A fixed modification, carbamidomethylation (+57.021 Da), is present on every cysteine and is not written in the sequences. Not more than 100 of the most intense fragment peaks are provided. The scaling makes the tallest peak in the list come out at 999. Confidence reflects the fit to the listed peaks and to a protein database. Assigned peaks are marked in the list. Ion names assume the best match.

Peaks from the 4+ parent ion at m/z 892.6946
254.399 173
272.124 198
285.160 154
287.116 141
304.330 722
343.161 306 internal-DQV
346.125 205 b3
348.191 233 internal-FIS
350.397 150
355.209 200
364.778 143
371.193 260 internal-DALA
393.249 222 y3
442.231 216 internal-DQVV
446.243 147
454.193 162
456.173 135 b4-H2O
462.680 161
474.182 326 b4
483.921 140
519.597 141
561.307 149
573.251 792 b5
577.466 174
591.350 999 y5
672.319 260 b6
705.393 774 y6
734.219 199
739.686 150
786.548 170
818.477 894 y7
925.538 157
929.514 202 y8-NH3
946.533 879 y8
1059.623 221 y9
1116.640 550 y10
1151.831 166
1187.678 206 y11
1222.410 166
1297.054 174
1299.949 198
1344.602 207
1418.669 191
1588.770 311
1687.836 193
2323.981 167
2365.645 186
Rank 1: TEDQVVSSDFISDTHSSVFDALAGIQLNPTFVK, 90%
Elemental formula: C158H243N39O55
Calculated mass: 3566.7417 Da
Mass error: +2.1 ppm
Explained intensity: 58%
Bond coverage: 12 of 32
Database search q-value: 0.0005
Observed mass: 3566.749 Da

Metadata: The digesting enzyme was trypsin. The spectra were recorded on Q Exactive.